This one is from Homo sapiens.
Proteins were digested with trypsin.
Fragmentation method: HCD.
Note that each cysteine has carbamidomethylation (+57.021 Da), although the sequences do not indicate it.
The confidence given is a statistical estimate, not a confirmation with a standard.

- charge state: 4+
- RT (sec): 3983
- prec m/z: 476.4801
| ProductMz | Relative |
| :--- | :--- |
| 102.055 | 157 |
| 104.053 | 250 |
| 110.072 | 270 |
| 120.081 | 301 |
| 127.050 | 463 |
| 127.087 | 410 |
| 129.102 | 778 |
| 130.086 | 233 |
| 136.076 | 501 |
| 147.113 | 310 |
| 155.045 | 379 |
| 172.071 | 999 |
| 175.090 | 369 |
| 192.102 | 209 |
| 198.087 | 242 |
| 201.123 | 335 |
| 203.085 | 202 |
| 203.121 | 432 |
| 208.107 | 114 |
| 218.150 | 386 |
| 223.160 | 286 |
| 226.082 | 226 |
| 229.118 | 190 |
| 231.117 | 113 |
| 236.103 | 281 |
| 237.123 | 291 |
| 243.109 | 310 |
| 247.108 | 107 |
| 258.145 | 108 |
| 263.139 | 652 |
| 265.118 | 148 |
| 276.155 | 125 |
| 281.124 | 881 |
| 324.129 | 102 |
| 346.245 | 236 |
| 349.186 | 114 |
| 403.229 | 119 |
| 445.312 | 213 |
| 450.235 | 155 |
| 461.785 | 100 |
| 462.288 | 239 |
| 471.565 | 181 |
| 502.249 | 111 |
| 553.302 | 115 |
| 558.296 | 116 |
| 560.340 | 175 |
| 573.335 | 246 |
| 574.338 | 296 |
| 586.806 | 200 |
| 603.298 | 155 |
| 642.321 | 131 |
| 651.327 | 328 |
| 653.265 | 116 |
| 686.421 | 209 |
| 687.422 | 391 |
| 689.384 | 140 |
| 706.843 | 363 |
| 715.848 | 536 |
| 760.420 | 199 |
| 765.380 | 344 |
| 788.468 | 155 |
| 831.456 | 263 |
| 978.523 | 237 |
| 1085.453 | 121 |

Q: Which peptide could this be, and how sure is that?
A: GNAMVEEGHFAAEDVKAK 99%

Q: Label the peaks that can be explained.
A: 102.055 imm E, 104.053 imm M, 110.072 imm H, 120.081 imm F, 129.102 y1-H2O, 130.086 y1-NH3, 147.113 y1, 155.045 b2-NH3, 172.071 b2, 175.090 internal AM-CO, 201.123 y2-NH3, 203.085 internal AM, 203.121 internal MV-CO, 218.150 y2, 223.160 y4²⁺, 226.082 b3-NH3, 229.118 internal VE, 231.117 internal MV, 243.109 b3, 324.129 internal EGH, 346.245 y3, 445.312 y4, 558.296 y10²⁺, 560.340 y5, 586.806 y11²⁺, 642.321 y12-H2O²⁺, 651.327 y12²⁺, 689.384 y6, 706.843 y13-H2O²⁺, 715.848 y13²⁺, 760.420 y7, 765.380 y14²⁺, 831.456 y8, 978.523 y9

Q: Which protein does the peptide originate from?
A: Spectrin alpha chain, non-erythrocytic 1 (SPTAN1, Q13813), residues 847 to 864.

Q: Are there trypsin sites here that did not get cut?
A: Missed sites: 1, after K16.

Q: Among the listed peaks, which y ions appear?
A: y1, y2, y3, y4, y5, y6, y7, y8, y9, y10, y11, y12, y13 and y14.

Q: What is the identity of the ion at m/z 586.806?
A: m/z 586.806 represents y11²⁺, namely the last 11 residues (GHFAAEDVKAK), charge 2+.